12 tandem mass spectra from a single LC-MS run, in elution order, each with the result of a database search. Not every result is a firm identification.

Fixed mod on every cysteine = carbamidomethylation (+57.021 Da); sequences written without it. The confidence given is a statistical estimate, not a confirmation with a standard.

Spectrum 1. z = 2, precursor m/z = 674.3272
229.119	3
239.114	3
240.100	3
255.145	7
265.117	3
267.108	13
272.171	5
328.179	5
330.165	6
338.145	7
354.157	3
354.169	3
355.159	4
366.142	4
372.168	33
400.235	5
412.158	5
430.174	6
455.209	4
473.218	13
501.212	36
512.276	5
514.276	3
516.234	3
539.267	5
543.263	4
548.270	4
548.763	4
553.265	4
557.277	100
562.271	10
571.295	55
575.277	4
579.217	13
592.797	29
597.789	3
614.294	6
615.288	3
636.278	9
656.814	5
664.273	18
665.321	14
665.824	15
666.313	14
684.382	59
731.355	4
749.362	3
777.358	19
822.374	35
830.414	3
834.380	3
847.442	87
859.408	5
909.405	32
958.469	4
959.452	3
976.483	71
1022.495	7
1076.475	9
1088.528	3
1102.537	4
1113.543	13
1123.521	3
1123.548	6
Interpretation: YAHEYLGNQPR
How sure: near certain, 99%
Mass error: +2.3 ppm
Matched intensity: 75%
Residues the ladder does not order: P10-R11
Peak assignments: 272.17 = y2 | 400.24 = y3 | 514.28 = y4 | 571.30 = y5 | 684.38 = y6 | 847.44 = y7 | 976.48 = y8 | 1113.54 = y9 | 557.28 = y9++ | 592.80 = y10++ | 372.17 = b3 | 501.21 = b4 | 664.27 = b5 | 777.36 = b6 | 834.38 = b7 | 1076.48 = b9 | 255.15 = y2-NH3 | 830.41 = y7-NH3 | 958.47 = y8-H2O | 959.45 = y8-NH3 | 548.27 = y9-H2O++ | 548.76 = y9-NH3++ | 354.16 = b3-H2O | 473.22 = a4 | 636.28 = a5 | 749.36 = a6 | 665.32 = parent-H2O++ | 665.82 = parent-NH3++ | 239.11 = int. HE-CO | 267.11 = int. HE | 338.15 = int. AHE | 430.17 = int. HEY

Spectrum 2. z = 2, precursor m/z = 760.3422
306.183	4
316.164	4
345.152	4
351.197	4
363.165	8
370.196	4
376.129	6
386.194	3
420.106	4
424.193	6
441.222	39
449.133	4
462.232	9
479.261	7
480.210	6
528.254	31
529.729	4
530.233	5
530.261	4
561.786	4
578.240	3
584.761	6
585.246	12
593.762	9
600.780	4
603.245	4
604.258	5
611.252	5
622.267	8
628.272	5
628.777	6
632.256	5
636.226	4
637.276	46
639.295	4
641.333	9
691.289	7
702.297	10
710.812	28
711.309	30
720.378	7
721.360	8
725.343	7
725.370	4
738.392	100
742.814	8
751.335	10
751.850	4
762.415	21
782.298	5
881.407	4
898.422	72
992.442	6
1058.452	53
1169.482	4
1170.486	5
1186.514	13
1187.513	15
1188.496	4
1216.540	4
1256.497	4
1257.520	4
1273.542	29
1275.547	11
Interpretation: VFSQCCPLSHER
How sure: near certain, 99%
Mass error: -0.6 ppm
Matched intensity: 80%
Residues the ladder does not order: E11-R12
Peak assignments: 441.22 = y3 | 528.25 = y4 | 641.33 = y5 | 738.39 = y6 | 898.42 = y7 | 1058.45 = y8 | 529.73 = y8++ | 1186.51 = y9 | 593.76 = y9++ | 1273.54 = y10 | 637.28 = y10++ | 710.81 = y11++ | 462.23 = b4 | 622.27 = b5 | 782.30 = b6 | 992.44 = b8 | 1216.54 = b10 | 424.19 = y3-NH3 | 720.38 = y6-H2O | 721.36 = y6-NH3 | 1169.48 = y9-NH3 | 584.76 = y9-H2O++ | 585.25 = y9-NH3++ | 628.27 = y10-H2O++ | 702.30 = y11-NH3++ | 316.16 = b3-H2O | 604.26 = b5-H2O | 306.18 = a3 | 751.34 = parent-H2O++ | 363.17 = int. FSQ | 376.13 = int. SQC | 530.23 = y8++ isotope | 628.78 = y10-H2O++ isotope | 711.31 = y11++ isotope | 1170.49 = y9-NH3 isotope | 1187.51 = y9 isotope

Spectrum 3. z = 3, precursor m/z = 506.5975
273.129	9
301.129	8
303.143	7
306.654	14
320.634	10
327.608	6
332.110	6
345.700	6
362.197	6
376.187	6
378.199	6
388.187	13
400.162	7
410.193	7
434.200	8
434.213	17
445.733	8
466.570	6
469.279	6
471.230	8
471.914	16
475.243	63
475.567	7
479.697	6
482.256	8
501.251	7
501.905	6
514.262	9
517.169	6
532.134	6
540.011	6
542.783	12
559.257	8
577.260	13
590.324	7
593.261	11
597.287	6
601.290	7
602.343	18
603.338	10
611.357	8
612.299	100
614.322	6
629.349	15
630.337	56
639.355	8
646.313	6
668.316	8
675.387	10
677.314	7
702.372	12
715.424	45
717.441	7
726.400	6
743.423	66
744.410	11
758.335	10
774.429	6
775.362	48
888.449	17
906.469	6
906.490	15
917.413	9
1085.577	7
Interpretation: NYRPVIYHNWR
How sure: near certain, 99%
Mass error: +1.3 ppm
Matched intensity: 59%
Residues the ladder does not order: Y2-R3, P4-V5, N9-R11
Peak assignments: 475.24 = y3 | 612.30 = y4 | 306.65 = y4++ | 775.36 = y5 | 388.19 = y5++ | 888.45 = y6 | 542.78 = y8++ | 362.20 = y8+++ | 702.37 = y10++ | 434.21 = b3 | 630.34 = b5 | 743.42 = b6 | 906.49 = b7 | 758.34 = y5-NH3 | 726.40 = b6-NH3 | 602.34 = a5 | 715.42 = a6 | 301.13 = int. YH

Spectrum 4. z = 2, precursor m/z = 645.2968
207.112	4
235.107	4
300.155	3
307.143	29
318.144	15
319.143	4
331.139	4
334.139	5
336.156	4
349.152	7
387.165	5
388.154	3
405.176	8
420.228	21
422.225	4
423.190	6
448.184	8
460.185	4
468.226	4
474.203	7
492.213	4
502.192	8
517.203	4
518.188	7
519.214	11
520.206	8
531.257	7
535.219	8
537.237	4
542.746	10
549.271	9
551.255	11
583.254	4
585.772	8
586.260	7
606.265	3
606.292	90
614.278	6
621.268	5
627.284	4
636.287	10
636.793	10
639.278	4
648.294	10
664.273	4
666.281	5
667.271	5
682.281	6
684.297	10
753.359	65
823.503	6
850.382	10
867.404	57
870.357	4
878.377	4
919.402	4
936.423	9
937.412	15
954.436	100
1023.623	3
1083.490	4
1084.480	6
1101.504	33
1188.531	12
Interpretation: TSFSNFGEICK
How sure: near certain, 99%
Mass error: +2.5 ppm
Matched intensity: 83%
Residues the ladder does not order: C10-K11
Peak assignments: 307.14 = y2 | 420.23 = y3 | 549.27 = y4 | 606.29 = y5 | 753.36 = y6 | 867.40 = y7 | 954.44 = y8 | 1101.50 = y9 | 551.26 = y9++ | 1188.53 = y10 | 336.16 = b3 | 423.19 = b4 | 684.30 = b6 | 870.36 = b8 | 531.26 = y4-H2O | 850.38 = y7-NH3 | 936.42 = y8-H2O | 937.41 = y8-NH3 | 1083.49 = y9-H2O | 1084.48 = y9-NH3 | 542.75 = y9-NH3++ | 585.77 = y10-H2O++ | 586.26 = y10-NH3++ | 318.14 = b3-H2O | 405.18 = b4-H2O | 519.21 = b5-H2O | 520.21 = b5-NH3 | 667.27 = b6-NH3 | 636.29 = parent-H2O++ | 207.11 = int. SF-CO | 235.11 = int. SF | 300.16 = int. GEI | 331.14 = int. FSN-H2O | 334.14 = int. FGE | 349.15 = int. FSN | 448.18 = int. NFGE | 460.19 = int. GEIC | 636.79 = parent-H2O++ isotope

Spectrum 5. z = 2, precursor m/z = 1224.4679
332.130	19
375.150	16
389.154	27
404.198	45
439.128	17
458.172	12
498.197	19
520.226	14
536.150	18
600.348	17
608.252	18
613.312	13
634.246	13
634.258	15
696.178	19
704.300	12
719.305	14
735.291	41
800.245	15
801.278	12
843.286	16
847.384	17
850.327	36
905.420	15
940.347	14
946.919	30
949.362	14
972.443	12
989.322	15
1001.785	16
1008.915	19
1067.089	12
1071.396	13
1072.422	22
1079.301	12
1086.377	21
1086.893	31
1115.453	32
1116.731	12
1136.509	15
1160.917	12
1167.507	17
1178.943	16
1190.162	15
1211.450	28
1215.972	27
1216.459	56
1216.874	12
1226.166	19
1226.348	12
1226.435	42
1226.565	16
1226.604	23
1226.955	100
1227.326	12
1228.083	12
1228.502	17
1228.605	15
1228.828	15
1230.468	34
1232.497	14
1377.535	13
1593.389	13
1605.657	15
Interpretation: LYCDMCEVFDQHDTDDCPK
How sure: near certain, 99%
Mass error: +1.6 ppm
Matched intensity: 27%
Residues the ladder does not order: L1-Y2, C3-C6, E7-V8, Q11-H12, C17-K19
Peak assignments: 404.20 = y3 | 634.25 = y5 | 735.29 = y6 | 850.33 = y7 | 1115.45 = y9 | 1230.47 = y10 | 1377.54 = y11 | 1605.66 = y13 | 1086.38 = y17++ | 843.29 = b6 | 1071.40 = b8 | 940.35 = y15-NH3++ | 1215.97 = parent-NH3++ | 439.13 = int. YCD | 536.15 = int. DMCE

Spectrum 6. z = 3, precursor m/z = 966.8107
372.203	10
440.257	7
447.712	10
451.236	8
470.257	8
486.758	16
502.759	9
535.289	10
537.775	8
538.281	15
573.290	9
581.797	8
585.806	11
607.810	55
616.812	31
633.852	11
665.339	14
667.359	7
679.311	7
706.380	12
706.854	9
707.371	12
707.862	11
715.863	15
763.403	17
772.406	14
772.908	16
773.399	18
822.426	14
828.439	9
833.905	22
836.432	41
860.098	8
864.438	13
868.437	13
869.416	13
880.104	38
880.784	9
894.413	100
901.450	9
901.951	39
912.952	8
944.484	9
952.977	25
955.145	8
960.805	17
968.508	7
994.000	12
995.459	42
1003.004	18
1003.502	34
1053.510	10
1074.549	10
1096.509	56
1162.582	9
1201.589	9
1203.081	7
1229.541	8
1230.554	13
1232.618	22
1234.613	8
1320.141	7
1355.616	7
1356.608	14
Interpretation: YPHVVAGAHAASAPILQM[Oxidation]TTPCEAFSR
How sure: very likely, 90%
Mass error: +5.2 ppm
Matched intensity: 28%
Residues the ladder does not order: Y1-P2, H3-V4, V5-A6, G7-A10, I15-R27
Peak assignments: 833.91 = y14++ | 869.42 = y15++ | 912.95 = y16++ | 1201.59 = y23++ | 880.10 = y25+++ | 667.36 = b6 | 1003.50 = b10 | 1074.55 = b11 | 537.78 = b11++ | 1232.62 = b13 | 616.81 = b13++ | 665.34 = b14++ | 706.38 = b7-H2O | 607.81 = b13-H2O++ | 960.81 = parent-H2O+++

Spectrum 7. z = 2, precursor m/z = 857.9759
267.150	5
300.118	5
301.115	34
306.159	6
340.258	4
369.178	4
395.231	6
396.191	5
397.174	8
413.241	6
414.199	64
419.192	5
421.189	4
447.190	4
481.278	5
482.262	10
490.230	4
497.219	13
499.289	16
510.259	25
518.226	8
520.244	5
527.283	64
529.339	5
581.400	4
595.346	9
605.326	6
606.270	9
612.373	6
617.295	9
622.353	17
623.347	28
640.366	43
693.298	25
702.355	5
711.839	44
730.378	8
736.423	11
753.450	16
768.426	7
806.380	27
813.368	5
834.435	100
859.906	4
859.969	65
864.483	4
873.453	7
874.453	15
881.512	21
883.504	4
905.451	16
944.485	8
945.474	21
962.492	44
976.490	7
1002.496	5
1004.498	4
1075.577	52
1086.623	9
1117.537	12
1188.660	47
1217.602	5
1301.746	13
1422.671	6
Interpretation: NGELIILQPDGGIFTK
How sure: near certain, 99%
Mass error: +4.1 ppm
Matched intensity: 63%
Residues the ladder does not order: N1-E3, P9-D10, G11-I13, F14-K16
Peak assignments: 395.23 = y3 | 622.35 = y6 | 834.44 = y8 | 962.49 = y9 | 1075.58 = y10 | 1188.66 = y11 | 1301.75 = y12 | 301.12 = b3 | 414.20 = b4 | 527.28 = b5 | 640.37 = b6 | 753.45 = b7 | 881.51 = b8 | 605.33 = y6-NH3 | 944.49 = y9-H2O | 945.47 = y9-NH3 | 396.19 = b4-H2O | 397.17 = b4-NH3 | 510.26 = b5-NH3 | 623.35 = b6-NH3 | 736.42 = b7-NH3 | 864.48 = b8-NH3 | 499.29 = a5 | 612.37 = a6 | 340.26 = int. LII | 413.24 = int. GELI

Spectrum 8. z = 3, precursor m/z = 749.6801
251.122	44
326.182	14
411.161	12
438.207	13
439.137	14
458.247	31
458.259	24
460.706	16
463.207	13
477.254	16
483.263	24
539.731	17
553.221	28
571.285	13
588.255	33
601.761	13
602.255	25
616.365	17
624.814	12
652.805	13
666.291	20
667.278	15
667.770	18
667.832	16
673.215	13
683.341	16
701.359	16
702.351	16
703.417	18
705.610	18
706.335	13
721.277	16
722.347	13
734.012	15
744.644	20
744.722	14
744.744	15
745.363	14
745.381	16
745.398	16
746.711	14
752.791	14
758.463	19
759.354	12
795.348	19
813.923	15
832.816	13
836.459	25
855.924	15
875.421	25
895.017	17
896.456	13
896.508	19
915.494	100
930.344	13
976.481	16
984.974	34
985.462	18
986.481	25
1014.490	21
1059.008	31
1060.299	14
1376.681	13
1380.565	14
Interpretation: MFCVEHWNVEPDIICLGK
How sure: toss-up, 45%
Not ruled out: MFCVEHWNVEPDILCLGK - toss-up, 45%
Peak assignments (top candidate): 477.25 = y4 | 703.42 = y6 | 915.49 = y8 | 458.25 = y8++ | 984.97 = y16++ | 602.26 = b9++ | 896.46 = y15-NH3++ | 251.12 = a2

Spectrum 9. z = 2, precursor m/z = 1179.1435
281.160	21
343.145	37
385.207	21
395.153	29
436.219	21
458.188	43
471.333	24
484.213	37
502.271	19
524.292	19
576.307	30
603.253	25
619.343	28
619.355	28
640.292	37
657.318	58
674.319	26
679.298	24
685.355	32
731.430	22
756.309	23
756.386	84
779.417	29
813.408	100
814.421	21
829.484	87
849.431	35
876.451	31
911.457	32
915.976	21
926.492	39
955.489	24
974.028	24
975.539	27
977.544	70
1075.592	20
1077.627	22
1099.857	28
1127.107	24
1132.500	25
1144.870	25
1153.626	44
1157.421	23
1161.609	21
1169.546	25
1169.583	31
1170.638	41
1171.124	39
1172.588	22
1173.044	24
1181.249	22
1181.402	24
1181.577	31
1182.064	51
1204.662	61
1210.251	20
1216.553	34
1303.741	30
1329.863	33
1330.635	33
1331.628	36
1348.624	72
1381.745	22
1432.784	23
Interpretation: AKDLNDVGIQVEVFPILTETR
How sure: very likely, 90%
Mass error: +3.7 ppm
Matched intensity: 33%
Residues the ladder does not order: A1-D6, E12-V13, P15-I16, L17-R21
Peak assignments: 619.34 = y5 | 829.48 = y7 | 1204.66 = y10 | 1303.74 = y11 | 657.32 = b6 | 756.39 = b7 | 813.41 = b8 | 926.49 = b9 | 1153.63 = b11 | 1381.75 = b13 | 524.29 = b5-H2O | 640.29 = b6-NH3 | 1170.64 = parent-NH3++ | 385.21 = int. DVGI | 458.19 = int. DLND

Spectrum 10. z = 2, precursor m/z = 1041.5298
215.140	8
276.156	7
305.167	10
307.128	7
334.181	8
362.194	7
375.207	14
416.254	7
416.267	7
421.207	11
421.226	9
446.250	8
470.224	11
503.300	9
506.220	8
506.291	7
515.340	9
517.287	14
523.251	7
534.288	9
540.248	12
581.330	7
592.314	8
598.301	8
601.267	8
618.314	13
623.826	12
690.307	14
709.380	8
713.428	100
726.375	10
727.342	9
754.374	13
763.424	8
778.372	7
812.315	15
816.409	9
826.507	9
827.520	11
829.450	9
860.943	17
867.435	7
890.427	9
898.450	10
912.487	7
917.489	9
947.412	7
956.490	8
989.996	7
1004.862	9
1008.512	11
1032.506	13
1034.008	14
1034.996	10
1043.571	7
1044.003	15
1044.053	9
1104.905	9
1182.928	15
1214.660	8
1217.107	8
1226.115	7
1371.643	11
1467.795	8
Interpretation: SYIGLGYNDCIIPTVIQR
How sure: very likely, 90%
Mass error: -7.9 ppm
Matched intensity: 25%
Residues the ladder does not order: S1-G4, G6-Y7, D9-I11, P13-T14, I16-R18
Peak assignments: 416.27 = y3 | 515.34 = y4 | 713.43 = y6 | 826.51 = y7 | 1214.66 = y10 | 421.21 = b4 | 534.29 = b5 | 754.37 = b7 | 726.38 = a7

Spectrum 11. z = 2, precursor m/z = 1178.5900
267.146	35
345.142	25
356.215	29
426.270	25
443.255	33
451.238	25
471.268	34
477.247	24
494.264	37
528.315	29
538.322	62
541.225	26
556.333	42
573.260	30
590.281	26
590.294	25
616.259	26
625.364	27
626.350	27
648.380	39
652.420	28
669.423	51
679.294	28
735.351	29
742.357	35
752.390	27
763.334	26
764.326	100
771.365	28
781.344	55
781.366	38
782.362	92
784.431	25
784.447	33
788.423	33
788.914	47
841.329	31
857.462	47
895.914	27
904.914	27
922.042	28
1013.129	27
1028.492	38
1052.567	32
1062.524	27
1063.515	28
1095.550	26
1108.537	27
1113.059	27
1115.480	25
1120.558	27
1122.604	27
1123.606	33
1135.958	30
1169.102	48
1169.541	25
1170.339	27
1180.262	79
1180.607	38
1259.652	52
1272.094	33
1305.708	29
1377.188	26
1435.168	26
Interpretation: GNGLEFYPLAGDPAVLMSFMVK
How sure: toss-up, 60%
Peak assignments: 742.36 = y6 | 1122.60 = y10 | 788.42 = y15++ | 781.34 = b7 | 1062.52 = b10 | 763.33 = b7-H2O | 764.33 = b7-NH3 | 1123.61 = y10 isotope

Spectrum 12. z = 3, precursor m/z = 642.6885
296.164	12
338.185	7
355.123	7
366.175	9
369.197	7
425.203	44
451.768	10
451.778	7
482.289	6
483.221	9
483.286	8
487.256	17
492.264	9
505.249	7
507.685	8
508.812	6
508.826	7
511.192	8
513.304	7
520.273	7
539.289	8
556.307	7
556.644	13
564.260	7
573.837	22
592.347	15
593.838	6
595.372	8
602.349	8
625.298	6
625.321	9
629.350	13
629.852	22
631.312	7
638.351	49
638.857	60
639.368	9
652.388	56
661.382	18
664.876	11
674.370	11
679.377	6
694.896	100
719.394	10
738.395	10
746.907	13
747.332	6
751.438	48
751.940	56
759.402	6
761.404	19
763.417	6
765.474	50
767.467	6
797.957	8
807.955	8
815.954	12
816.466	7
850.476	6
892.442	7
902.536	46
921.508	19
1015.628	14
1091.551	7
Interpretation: [Gln->pyro-Glu]-QLAELIEMIHLGILGHR
How sure: very likely, 90%
Mass error: -6.2 ppm
Matched intensity: 64%
Residues the ladder does not order: Q1-A3, H16-R17
Peak assignments: 369.20 = y3 | 482.29 = y4 | 595.37 = y5 | 652.39 = y6 | 765.47 = y7 | 902.54 = y8 | 451.77 = y8++ | 1015.63 = y9 | 573.84 = y10++ | 638.35 = y11++ | 694.90 = y12++ | 751.44 = y13++ | 815.95 = y14++ | 296.16 = b3 | 425.20 = b4 | 807.96 = b15++ | 629.35 = y11-H2O++ | 629.85 = y11-NH3++ | 520.27 = b5-H2O | 487.26 = int. LIEM | 638.86 = y11++ isotope | 751.94 = y13++ isotope

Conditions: Derived from Adineta vaga. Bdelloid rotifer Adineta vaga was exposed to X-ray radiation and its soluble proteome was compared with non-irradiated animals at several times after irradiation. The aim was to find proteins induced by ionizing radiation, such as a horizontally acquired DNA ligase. Sample details: material: whole animal soluble protein extract. Proteolytic enzyme: trypsin. For these measurements the instrument was timsTOF Pro.